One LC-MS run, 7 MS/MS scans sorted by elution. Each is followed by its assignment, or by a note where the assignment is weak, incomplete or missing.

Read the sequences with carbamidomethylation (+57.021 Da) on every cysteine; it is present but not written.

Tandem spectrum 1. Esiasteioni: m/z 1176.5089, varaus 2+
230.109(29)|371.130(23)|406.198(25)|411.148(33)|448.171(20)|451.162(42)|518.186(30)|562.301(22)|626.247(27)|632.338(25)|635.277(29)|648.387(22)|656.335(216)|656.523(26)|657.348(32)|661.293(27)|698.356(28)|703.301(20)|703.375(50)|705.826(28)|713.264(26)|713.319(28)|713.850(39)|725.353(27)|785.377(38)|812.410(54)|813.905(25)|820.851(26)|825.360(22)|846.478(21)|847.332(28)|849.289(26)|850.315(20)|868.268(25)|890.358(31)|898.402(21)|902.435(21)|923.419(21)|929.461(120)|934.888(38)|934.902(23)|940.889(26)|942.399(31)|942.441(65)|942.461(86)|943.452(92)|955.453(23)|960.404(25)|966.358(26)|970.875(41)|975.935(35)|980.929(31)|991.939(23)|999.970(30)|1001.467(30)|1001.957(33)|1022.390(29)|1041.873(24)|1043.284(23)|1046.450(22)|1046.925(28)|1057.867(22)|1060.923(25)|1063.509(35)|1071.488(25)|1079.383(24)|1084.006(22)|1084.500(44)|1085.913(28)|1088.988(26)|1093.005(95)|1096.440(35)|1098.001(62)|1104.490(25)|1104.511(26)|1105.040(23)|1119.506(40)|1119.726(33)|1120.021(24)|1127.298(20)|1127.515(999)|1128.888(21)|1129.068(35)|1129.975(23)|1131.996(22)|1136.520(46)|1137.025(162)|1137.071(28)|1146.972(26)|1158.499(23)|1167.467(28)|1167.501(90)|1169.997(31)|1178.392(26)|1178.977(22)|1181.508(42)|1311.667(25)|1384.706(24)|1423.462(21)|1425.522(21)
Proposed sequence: S[Phospho]WDSSSPVDRPEPEAASPTTR
ID confidence: high
Elemental formula: C95H147N28O40P; Theoretical neutral mass: 2351.0067 Da; Error: -1.5 ppm; Protein: Zinc finger C3HC-type protein 1 (ZC3HC1, Q86WB0)
Fragment matches: 1127.515: precursor-H3PO4^2; 656.335: y12^2; 929.461: y9; 1093.005: y20^2; 1167.501: precursor-H2O^2; 942.461: y18^2; 703.375: y7; 1084.500: y20-NH3^2; 713.850: y13^2; 999.970: y19^2; 632.338: y6; 1311.667: y12; 371.130: b3-H3PO4; 1084.006: y20-H2O^2

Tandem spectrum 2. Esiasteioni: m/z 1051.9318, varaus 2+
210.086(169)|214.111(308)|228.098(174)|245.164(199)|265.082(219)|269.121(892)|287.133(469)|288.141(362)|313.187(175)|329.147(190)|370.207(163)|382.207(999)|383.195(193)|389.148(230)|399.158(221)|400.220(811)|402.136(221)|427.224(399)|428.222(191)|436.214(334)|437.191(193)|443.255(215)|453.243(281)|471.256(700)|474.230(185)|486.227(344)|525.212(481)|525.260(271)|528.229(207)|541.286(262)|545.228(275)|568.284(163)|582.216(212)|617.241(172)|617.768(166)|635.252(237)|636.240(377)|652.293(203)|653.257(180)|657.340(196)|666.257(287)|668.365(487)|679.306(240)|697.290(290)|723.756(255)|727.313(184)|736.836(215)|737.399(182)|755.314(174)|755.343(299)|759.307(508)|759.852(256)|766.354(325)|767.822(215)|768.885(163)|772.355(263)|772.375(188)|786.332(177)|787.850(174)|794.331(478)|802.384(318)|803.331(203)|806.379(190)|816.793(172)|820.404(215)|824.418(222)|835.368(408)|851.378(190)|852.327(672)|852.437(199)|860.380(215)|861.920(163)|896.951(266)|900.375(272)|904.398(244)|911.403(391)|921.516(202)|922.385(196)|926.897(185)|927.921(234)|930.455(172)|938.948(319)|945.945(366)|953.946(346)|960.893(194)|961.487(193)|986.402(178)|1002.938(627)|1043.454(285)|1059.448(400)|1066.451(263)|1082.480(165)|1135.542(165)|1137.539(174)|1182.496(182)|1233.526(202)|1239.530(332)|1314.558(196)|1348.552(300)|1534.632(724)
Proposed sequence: NATLAWDSSHSS[Phospho]IQNS[Phospho]PK
ID confidence: low
Also possible: NATLAWDSSHS[Phospho]SIQNS[Phospho]PK, very low; NATLAWDSS[Phospho]HSSIQNS[Phospho]PK, very low; NATLAWDS[Phospho]SHSSIQNS[Phospho]PK, very low
Localization is not certain.
Protein: ATP-binding cassette sub-family C member 5 (ABCC5, O15440)
Fragment matches under the best match: 382.207: b4-H2O; 269.121: b3-H2O; 400.220: b4; 1534.632: y13-H3PO4; 471.256: b5; 852.327: y14^2; 1002.938: precursor-H3PO4^2; 668.365: y6-H3PO4; 525.212: y4; 287.133: b3; 835.368: y7-H3PO4; 1059.448: y9-H3PO4; 427.224: y4-H3PO4; 636.240: y5-NH3; 1239.530: b12-H3PO4; 766.354: y6; 1348.552: y12-H3PO4; 755.343: b7-NH3; 666.257: y11^2; 453.243: b5-H2O; 772.355: b7; 1066.451: b10-NH3; 723.756: y12^2; 635.252: y5-H2O; 389.148: internal WDS; 767.822: y13-H3PO4^2; 803.331: y14-H3PO4^2; 1233.526: y11-H3PO4; 657.340: b6; 922.385: y8-H3PO4; 383.195: b4-NH3; 653.257: y5; 986.402: y17-NH3^2; 313.187: y3-H3PO4; 816.793: y13^2

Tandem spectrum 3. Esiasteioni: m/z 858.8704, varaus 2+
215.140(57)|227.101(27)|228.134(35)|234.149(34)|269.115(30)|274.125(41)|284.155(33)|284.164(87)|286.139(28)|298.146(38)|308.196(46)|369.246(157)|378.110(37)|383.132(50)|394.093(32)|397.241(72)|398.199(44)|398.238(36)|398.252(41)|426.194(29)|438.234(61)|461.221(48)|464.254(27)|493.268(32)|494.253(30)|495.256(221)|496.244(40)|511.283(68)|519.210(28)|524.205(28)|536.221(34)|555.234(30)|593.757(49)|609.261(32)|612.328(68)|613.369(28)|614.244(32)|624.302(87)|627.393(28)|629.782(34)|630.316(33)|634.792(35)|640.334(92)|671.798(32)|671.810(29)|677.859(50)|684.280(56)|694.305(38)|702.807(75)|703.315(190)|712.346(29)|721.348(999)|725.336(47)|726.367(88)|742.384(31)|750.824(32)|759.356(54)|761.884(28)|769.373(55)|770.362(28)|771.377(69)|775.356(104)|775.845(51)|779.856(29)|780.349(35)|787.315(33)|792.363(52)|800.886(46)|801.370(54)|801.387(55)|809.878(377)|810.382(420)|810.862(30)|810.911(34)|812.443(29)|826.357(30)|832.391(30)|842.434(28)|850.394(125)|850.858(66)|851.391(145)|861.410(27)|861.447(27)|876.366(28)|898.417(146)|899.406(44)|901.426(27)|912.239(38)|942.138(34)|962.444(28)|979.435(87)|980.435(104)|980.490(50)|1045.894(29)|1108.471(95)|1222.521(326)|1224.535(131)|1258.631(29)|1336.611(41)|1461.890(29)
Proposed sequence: TLS[Phospho]INEEEPEGGFSK
ID confidence: very high
Elemental formula: C70H110N17O31P; Theoretical neutral mass: 1715.7291 Da; Error: -1.7 ppm; Protein: Liprin-beta-2 (PPFIBP2, Q8ND30)
Fragment matches: 721.348: y7; 810.382: precursor-H3PO4^2 13C; 809.878: precursor-H3PO4^2; 1222.521: y11; 495.256: y5; 898.417: b8-H3PO4; 850.394: y8; 980.435: y9 13C; 1108.471: y10; 640.334: b6-H3PO4; 979.435: y9; 624.302: y6; 284.164: b3-H3PO4; 702.807: y13-H3PO4^2; 397.241: b4-H3PO4; 511.283: b5-H3PO4; 438.234: y4; 215.140: b2; 769.373: b7-H3PO4; 759.356: y14-H3PO4^2; 228.134: internal IN; 234.149: y2; 609.261: b5; 832.391: y8-H2O; 227.101: internal EP

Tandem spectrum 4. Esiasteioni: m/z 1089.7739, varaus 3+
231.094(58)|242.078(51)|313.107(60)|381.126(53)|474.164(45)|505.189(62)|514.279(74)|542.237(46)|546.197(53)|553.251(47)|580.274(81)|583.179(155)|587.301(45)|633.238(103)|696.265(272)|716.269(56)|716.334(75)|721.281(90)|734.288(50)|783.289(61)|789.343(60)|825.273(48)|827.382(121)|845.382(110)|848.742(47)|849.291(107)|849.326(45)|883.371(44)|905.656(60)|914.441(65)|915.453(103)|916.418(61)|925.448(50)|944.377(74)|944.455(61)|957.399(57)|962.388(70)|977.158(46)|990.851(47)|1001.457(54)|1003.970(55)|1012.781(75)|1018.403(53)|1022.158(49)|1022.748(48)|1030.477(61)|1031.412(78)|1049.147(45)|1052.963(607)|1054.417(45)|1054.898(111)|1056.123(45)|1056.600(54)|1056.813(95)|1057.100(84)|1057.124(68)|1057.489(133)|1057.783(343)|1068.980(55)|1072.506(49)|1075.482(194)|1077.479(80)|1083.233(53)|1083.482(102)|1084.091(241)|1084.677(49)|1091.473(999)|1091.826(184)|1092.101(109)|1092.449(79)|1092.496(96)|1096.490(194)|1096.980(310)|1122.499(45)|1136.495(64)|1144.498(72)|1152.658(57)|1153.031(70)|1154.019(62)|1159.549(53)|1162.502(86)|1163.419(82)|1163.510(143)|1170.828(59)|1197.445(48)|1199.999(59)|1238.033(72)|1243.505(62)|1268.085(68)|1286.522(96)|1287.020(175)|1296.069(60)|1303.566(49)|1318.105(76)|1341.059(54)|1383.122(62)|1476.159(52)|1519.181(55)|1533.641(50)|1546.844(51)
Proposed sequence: DSGCYISS[Phospho]GNSDNGKEDLESENLSDMVHK
ID confidence: low
Also possible: DSGCYISSGNS[Phospho]DNGKEDLESENLSDMVHK, very low; DSGCYIS[Phospho]SGNSDNGKEDLESENLSDMVHK, very low
Localization is not certain.
Protein: SAM domain-containing protein SAMSN-1 (SAMSN1, Q9NSI8)
Fragment matches under the best match: 696.265: b6; 1084.091: precursor-NH3^3; 1287.020: y23^2 13C; 583.179: b5; 1054.898: b19^2; 1286.522: y23^2; 580.274: y10^2; 716.334: y6; 514.279: y4; 1057.124: precursor-H3PO4^3; 783.289: b7; 1030.477: y18^2; 1159.549: y10; 242.078: b3-H2O; 925.448: y8-H2O; 1072.506: y9; 1122.499: y20-NH3^2

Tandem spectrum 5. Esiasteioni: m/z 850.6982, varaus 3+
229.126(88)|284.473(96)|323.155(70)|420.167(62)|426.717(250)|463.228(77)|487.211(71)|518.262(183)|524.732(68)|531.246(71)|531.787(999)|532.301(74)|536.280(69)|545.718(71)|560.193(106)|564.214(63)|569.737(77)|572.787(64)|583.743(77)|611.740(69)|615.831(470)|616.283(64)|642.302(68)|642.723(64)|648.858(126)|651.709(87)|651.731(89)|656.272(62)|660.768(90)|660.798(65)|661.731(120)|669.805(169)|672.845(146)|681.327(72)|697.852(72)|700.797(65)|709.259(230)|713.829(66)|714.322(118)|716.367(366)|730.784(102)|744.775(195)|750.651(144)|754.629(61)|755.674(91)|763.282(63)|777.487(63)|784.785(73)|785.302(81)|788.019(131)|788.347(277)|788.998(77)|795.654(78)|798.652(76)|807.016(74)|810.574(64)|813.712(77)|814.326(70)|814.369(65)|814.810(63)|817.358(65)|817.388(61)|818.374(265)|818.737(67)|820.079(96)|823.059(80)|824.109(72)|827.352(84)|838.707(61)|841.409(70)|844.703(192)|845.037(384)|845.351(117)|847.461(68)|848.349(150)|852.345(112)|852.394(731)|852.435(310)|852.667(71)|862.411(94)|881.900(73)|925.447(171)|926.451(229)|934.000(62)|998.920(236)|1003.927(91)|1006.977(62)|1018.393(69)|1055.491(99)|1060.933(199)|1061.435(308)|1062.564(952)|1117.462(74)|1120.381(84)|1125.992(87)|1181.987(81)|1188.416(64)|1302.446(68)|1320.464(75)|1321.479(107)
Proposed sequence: S[Phospho]TLQDSDEYSNPAPLPLDQHSR
ID confidence: low
Also possible: STLQDS[Phospho]DEYSNPAPLPLDQHSR, very low; STLQDSDEY[Phospho]SNPAPLPLDQHSR, very low; ST[Phospho]LQDSDEYSNPAPLPLDQHSR, very low
Localization is not certain.
Protein: Leupaxin (LPXN, O60711)
Fragment matches under the best match: 531.787: y9^2; 1062.564: y9; 615.831: y11^2; 845.037: precursor-NH3^3; 716.367: y13^2; 852.435: y7; 426.717: y7^2; 844.703: precursor-H2O^3; 672.845: y12^2; 862.411: y15^2; 1320.464: b11; 1302.446: b11-H2O; 642.302: y5; 1188.416: b10-H2O

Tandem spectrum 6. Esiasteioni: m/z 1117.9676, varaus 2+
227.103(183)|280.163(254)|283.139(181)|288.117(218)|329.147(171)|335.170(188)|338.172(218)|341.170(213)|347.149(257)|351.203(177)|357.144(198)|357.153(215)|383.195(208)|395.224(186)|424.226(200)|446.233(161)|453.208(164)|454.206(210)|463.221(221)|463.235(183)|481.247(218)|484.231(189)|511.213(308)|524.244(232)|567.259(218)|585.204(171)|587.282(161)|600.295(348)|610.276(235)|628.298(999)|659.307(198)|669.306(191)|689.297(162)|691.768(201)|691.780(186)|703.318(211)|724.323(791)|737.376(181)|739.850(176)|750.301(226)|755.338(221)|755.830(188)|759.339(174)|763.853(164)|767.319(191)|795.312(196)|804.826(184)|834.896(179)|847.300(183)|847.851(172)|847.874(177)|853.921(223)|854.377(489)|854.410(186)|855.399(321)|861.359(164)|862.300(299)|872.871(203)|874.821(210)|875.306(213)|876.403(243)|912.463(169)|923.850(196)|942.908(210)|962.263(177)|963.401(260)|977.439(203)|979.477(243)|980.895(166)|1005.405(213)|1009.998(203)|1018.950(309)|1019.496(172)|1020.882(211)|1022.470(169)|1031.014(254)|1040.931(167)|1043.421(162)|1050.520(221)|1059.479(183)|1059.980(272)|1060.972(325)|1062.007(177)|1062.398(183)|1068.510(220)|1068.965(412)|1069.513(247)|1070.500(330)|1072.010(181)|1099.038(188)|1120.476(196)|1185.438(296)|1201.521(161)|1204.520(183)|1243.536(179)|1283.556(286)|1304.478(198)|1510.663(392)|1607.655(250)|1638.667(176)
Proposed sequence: GPVSGTEPEPVYS[Phospho]MEAADYR
ID confidence: moderate
Also possible: GPVSGTEPEPVY[Phospho]SMEAADYR, very low
Localization is not certain.
Protein: Src substrate cortactin (CTTN, Q14247)
Fragment matches under the best match: 628.298: b7; 724.323: y6; 854.377: b9; 1068.965: precursor-H3PO4^2; 600.295: a7; 1185.438: y9; 1283.556: y11-H3PO4; 1607.655: y13; 610.276: b7-H2O; 524.244: y4; 755.338: y13-H3PO4^2; 1050.520: b11; 288.117: internal GTE; 481.247: b6-H2O; 795.312: y13-H2O^2; 1040.931: y18^2; 453.208: y3

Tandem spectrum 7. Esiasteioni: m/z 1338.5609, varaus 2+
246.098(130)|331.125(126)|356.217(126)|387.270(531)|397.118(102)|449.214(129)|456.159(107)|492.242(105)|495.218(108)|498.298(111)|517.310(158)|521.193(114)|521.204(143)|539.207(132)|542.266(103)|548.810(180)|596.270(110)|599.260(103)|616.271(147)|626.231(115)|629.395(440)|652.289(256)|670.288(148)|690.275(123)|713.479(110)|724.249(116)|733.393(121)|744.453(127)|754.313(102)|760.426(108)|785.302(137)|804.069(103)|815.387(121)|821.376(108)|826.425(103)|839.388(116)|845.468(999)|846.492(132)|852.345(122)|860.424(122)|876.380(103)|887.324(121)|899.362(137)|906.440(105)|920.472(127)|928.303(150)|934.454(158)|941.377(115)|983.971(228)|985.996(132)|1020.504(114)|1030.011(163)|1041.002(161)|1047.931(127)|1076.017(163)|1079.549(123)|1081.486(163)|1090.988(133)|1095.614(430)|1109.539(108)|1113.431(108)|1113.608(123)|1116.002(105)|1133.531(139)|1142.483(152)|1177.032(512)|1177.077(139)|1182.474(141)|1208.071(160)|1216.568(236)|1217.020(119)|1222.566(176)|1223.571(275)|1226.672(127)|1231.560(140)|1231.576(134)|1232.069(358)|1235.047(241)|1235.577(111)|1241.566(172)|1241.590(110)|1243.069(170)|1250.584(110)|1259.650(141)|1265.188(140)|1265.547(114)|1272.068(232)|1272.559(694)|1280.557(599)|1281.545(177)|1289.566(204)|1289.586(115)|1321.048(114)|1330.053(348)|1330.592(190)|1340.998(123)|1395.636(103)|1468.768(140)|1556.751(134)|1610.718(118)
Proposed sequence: EPS[Phospho]SSSLCS[Phospho]IDEEHLTDIEIVR
ID confidence: very low
Also possible: EPSS[Phospho]SSLCS[Phospho]IDEEHLTDIEIVR, very low; EPSSS[Phospho]SLCS[Phospho]IDEEHLTDIEIVR, very low; EPS[Phospho]SSS[Phospho]LCSIDEEHLTDIEIVR, very low
Localization is not certain.
Fragment matches under the best match: 845.468: y7; 387.270: y3; 629.395: y5; 1095.614: y9; 1330.053: precursor-NH3^2; 1289.566: precursor-H3PO4^2; 928.303: b8; 498.298: y4-H2O

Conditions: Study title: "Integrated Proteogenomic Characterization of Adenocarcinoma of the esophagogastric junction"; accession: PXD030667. Sample origin: Homo sapiens. Protease for the digest: trypsin. Which instrument? autoflex.